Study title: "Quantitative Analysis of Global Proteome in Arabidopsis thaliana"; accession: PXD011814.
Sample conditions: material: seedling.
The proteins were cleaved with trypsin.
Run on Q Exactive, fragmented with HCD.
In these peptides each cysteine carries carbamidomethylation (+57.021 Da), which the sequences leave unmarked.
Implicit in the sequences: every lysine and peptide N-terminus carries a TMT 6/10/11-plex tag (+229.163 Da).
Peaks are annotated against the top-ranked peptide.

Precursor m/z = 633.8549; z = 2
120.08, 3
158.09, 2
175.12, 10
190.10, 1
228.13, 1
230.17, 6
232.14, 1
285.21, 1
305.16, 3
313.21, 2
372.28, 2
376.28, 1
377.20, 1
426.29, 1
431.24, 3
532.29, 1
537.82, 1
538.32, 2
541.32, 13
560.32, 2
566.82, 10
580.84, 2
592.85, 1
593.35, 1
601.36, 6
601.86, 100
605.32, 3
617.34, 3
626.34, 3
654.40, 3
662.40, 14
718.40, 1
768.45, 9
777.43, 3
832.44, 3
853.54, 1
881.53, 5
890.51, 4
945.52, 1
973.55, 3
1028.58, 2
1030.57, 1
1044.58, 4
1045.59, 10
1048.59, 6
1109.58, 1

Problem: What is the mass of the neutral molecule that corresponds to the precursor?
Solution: M = (m/z − 1.00728) × 2 = 1265.695 Da.

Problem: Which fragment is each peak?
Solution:
y(1) +R	175.12
y(5)	662.40
y(6) +D	777.43
y(7) +L	890.51
b(1) +M(ox)	377.20
b(3) +LD	605.32
b(4) +I	718.40
b(5) +N	832.44
b(6) +L	945.52
y(1)-NH3	158.09
y(2)-NH3	305.16
y(4)-NH3	532.29
b(2)-CH4SO	426.29
b(3)-CH4SO	541.32
b(4)-CH4SO	654.40
b(5)-CH4SO	768.45
b(6)-CH4SO	881.53
prec-CH4SO²⁺	601.86
immonium F	120.08
cleaved tag	230.17

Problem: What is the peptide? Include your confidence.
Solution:
  M(ox)LDINLFR (confidence 99%)